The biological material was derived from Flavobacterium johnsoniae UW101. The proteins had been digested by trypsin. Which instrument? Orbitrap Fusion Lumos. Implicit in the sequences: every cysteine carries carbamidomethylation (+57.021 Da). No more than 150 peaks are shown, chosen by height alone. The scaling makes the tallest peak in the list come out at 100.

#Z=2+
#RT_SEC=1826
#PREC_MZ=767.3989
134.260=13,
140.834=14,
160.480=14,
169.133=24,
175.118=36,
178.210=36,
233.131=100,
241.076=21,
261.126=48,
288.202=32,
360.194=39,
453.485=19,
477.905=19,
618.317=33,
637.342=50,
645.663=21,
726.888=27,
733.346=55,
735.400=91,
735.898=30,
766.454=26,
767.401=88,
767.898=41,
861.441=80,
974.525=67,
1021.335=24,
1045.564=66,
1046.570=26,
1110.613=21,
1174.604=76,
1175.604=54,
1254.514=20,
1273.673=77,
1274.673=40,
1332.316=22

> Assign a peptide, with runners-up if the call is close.
M[+15.9949]IVEALKDNSELR (prob. 99%)

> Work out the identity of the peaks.
y(1) = 175.118; a(2) = 233.131; b(2) = 261.126; y(2) = 288.202; b(3) = 360.194; y(5) = 618.317; y(11)^2 = 637.342; y(6) = 733.346; prec-64^2 = 735.400; prec-64^2+i = 735.898; prec^2 = 767.401; prec^2+i = 767.898; y(7) = 861.441; y(8) = 974.525; y(9) = 1045.564; y(9)+i = 1046.570; y(10) = 1174.604; y(10)+i = 1175.604; y(11) = 1273.673; y(11)+i = 1274.673

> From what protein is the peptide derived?
histidine kinase (Fjoh_3133, A5FF67), residues 282 to 294.

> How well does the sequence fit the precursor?
m/z calculated: 767.4007. Resulting error: -2.3 ppm.